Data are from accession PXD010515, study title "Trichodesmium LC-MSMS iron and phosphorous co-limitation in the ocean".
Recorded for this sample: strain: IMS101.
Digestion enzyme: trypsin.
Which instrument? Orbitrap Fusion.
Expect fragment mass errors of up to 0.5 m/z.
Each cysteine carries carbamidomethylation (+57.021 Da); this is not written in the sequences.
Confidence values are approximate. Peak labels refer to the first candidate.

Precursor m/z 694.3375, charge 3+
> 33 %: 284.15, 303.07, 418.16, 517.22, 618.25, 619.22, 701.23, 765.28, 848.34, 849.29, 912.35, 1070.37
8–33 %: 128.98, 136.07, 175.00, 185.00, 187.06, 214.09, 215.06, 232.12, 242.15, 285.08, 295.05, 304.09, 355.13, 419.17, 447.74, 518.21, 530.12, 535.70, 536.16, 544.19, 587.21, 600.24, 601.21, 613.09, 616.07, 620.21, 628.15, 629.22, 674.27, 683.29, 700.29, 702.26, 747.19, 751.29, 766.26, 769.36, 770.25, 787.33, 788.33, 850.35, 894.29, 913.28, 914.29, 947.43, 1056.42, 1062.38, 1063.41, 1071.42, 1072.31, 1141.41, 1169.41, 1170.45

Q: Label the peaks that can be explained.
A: 175.00: y1, 232.12: y2, 303.07: y3, 418.16: y4, 517.22: y5, 618.25: y6, 765.28: y7, 912.35: y8, 242.15: b2, 700.29: b7, 787.33: b8, 1070.37: b11, 535.70: b11 2+, 600.24: y6-H2O, 683.29: b7-NH3, 769.36: b8-H2O, 214.09: a2 or y2-H2O, 419.17: y4 iso1, 518.21: y5 iso1, 619.22: y6 iso1, 766.26: y7 iso1, 788.33: b8 iso1, 913.28: y8 iso1, 1071.42: b11 iso1

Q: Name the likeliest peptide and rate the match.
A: IKSEGANSPADVFM[+15.9949]TVDAGR (0.99)

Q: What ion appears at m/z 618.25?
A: mz=618.25; ion=y6; description=the last 6 residues (TVDAGR), charge 1+

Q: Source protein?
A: Extracellular solute-binding protein, family 1 (Tery_3377, Q10Z45), residues 76 to 95.